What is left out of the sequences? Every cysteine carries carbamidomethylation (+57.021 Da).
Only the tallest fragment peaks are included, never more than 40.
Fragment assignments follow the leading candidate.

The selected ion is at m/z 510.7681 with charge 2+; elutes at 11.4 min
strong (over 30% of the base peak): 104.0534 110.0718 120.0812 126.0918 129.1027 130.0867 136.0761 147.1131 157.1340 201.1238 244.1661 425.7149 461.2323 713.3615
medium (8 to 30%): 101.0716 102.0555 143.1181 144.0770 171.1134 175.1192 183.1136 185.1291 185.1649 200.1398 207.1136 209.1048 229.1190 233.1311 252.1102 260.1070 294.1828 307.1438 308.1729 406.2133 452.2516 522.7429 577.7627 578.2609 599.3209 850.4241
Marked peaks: 110.0718 [Imm-H]; 129.1027 [y1-18]; 425.7149 [y7^2+]; 147.1131 [y1]; 120.0812 [Imm-F]; 713.3615 [y6]; 130.0867 [y1-17]; 461.2323 [y8^2+]; 143.1181 [a2]; 850.4241 [y7]; 599.3209 [y5]; 308.1729 [b3]; 252.1102 [HN internal]; 294.1828 [y2]; 209.1048 [AH internal]; 171.1134 [b2]; 452.2516 [y4]
Likeliest peptide: VAHNFGTFK [near certain]
PTMs: none
Monoisotopic mass: 1019.5189 Da
Error: +2.7 ppm
Bond coverage: 7 of 8
From protein: LCCL domain-containing protein (PF3D7_1475500, Q8IK83)
Residues: 1022-1030
Organism: Plasmodium falciparum
Precursor neutral mass: 1019.522 Da

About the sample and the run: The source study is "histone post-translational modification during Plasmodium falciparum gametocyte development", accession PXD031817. Species of origin: Plasmodium falciparum 3D7. The study characterizes histone post-translational modifications in Plasmodium falciparum gametocytes across development. Histones were extracted from early (day 4, stage II), middle (day 8, stage III-IV) and late (day 12, stage V) gametocytes and analysed by mass spectrometry. The sample: strain: 3D7; material: gametocytes; extract: acid-extracted histones, in-gel digest. The proteins were cleaved with trypsin. Acquisition was done on Q Exactive Plus.